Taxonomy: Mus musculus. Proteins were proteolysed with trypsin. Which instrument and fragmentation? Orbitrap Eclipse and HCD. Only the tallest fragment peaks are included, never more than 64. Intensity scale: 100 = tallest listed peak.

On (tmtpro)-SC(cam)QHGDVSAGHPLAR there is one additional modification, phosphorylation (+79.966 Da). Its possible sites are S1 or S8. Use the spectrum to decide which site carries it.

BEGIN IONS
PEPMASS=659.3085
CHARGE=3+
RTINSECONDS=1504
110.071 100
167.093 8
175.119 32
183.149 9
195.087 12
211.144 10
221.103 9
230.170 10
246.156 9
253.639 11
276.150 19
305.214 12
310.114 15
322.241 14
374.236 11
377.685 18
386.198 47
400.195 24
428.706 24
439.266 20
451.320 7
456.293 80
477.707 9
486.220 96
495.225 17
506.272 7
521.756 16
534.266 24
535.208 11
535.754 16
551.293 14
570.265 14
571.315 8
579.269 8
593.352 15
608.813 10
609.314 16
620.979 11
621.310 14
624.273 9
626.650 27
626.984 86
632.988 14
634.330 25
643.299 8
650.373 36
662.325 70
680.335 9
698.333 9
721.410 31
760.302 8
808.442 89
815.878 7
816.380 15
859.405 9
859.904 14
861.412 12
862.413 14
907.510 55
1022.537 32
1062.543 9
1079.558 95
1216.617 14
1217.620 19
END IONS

Placement on S1 fits y8 at 808.442, y9 at 907.510 and y11 at 1079.558; placement on S8 does not. The modification lies on S1, hence (tmtpro)-S(ph)C(cam)QHGDVSAGHPLAR.

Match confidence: 0.99
Annotation: 110.071 = immonium H; 486.220 = b6-98^2+; 1079.558 = y11; 808.442 = y8; 456.293 = y4; 662.325 = b3-98; 907.510 = y9; 650.373 = y6; 175.119 = y1; 1022.537 = y10; 721.410 = y7; 626.650 = p-98^3+; 400.195 = b4-98^2+; 534.266 = b2-98; 428.706 = b5-98^2+; 439.266 = y4-17; 1217.620 = y12 13C; 535.754 = b7-98^2+; 593.352 = y5; 310.114 = internal HGD; 1216.617 = y12; 195.087 = internal HG; 305.214 = cleaved tag; 535.208 = b6^2+; 608.813 = y12^2+; 211.144 = internal PL; 246.156 = y2; 183.149 = internal PL-28; 760.302 = b3; 579.269 = b8-98^2+; 643.299 = b10-98^2+; 167.093 = internal HG-28